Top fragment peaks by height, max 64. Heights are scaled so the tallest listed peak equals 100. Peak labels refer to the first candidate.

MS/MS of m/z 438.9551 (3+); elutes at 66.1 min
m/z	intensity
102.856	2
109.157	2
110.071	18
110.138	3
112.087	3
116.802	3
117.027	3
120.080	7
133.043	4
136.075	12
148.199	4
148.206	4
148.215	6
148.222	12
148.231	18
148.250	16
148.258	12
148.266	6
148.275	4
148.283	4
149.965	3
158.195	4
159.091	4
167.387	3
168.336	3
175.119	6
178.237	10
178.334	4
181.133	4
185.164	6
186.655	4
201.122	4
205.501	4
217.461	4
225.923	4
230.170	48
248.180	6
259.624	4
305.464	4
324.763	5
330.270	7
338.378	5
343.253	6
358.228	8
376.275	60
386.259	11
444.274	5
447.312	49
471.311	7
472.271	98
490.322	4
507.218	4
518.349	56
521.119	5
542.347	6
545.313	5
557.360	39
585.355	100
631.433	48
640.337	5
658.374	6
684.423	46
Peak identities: 376.275 -> y1 +K(+229.16), 447.312 -> y2 +A, 518.349 -> y3 +A, 631.433 -> y4 +I, 471.311 -> b3 +(+229.16)-AIG, 585.355 -> b4 +N, 684.423 -> b5 +V, 557.360 -> a4, 230.170 -> whole tag
Call: (+229.16)-AIGNVIAAK(+229.16)
ID confidence: high, 98%
Other candidates: none
Molecular formula: C54[13C]8H109N13[15N]2O15; Calculated monoisotopic mass: 1313.8437 Da; Intensity explained: 53%; Cleavages seen: 6 of 8; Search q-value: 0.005; Protein: Tetratricopeptide repeat domain 23 like (TTC23L, A0ABI7Y5A2); Organism: Felis catus; Residues the ladder does not order: A1-G3

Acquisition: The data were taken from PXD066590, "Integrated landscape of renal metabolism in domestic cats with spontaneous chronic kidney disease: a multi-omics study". Organism(s): Felis catus. The proteins had been digested by trypsin. Spectra were acquired on Orbitrap Fusion Lumos.